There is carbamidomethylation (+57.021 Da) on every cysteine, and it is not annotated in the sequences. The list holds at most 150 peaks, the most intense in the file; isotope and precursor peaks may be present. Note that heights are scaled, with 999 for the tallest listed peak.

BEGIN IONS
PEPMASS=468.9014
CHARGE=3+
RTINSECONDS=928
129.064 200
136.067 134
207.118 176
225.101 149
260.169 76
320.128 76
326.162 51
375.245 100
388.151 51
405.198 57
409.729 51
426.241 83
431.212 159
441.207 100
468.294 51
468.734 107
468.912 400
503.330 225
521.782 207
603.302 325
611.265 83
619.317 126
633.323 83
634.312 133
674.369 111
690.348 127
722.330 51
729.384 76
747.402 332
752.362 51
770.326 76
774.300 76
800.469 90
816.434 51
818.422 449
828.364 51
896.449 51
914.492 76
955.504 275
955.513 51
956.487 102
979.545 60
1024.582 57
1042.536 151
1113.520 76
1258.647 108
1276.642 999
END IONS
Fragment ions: 503.330 y4, 747.402 y6 +ED, 818.422 y7 +A, 409.729 y7++, 955.504 y8 +H, 1042.536 y9 +S, 603.302 y10++ +Y, 1276.642 y11 +A, 129.064 b2 +GA, 729.384 y6-H2O, 1258.647 y11-H2O, 225.101 internal-SH
Ranked matches:
- GAAYSHAEDSIRK 99%
PTMs: none; Calculated mass: 1403.6793 Da; Mass error: +2.2 ppm; Backbone bonds with an ion: 7 of 12; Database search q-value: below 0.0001; Species: Mus musculus; Neutral mass: 1403.682 Da; Stretches of unproven order: G1-A2, E8-D9, S10-K13

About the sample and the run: The sample analysed here came from Mus musculus. Enzymatic digestion was performed using trypsin. MS/MS acquired on TripleTOF 5600.